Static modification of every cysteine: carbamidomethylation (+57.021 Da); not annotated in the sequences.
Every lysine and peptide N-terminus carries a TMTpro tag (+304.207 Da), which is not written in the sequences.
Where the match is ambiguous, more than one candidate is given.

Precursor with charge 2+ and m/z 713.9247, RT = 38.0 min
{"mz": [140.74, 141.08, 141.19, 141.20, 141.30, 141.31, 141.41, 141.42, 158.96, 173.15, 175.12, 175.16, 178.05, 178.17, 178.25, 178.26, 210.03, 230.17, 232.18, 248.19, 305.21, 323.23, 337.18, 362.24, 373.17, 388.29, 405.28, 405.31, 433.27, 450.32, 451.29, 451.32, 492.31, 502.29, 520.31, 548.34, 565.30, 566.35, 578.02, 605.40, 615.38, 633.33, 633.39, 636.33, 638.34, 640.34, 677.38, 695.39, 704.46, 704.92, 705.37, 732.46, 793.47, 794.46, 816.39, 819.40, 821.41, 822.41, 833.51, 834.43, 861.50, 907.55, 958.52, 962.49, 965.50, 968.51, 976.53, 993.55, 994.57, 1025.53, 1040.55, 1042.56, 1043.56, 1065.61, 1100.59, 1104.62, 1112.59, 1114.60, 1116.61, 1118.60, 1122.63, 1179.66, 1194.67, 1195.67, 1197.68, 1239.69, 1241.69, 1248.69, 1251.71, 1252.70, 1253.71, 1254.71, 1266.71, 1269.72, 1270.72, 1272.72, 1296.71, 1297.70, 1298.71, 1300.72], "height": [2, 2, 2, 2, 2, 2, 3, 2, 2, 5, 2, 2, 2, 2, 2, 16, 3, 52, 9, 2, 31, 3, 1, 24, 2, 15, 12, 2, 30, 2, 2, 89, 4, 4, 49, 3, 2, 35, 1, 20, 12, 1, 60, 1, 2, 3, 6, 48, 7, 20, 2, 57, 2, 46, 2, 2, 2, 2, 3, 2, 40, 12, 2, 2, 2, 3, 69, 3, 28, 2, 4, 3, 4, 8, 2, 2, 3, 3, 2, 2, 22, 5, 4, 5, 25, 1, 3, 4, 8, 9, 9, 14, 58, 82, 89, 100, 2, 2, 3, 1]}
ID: GASIVEDK
Match probability: 0.99
Monoisotopic mass: 1425.8324 Da; Mass error: +1.7 ppm; Explained intensity: 53%; Protein's organism: Mus musculus
Fragment matches:
* 305.21 = whole tag
* 362.24 = b1
* 405.28 = a2
* 433.27 = b2
* 451.32 = y1
* 492.31 = a3
* 502.29 = b3-H2O
* 520.31 = b3
* 548.34 = y2-H2O
* 566.35 = y2
* 605.40 = a4
* 615.38 = b4-H2O
* 633.39 = b4
* 677.38 = y3-H2O
* 695.39 = y3
* 704.46 = a5
* 704.92 = precursor-H2O 2+
* 732.46 = b5
* 794.46 = y4
* 833.51 = a6
* 861.50 = b6
* 907.55 = y5
* 958.52 = b7-H2O
* 976.53 = b7
* 994.57 = y6
* 1065.61 = y7

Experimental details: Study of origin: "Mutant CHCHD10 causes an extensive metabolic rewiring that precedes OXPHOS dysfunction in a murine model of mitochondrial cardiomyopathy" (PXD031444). This sample is of Mus musculus origin. Conditions of this sample: material: heart. The digestion used trypsin. Fragment spectra were generated by HCD and measured on Orbitrap Fusion Lumos.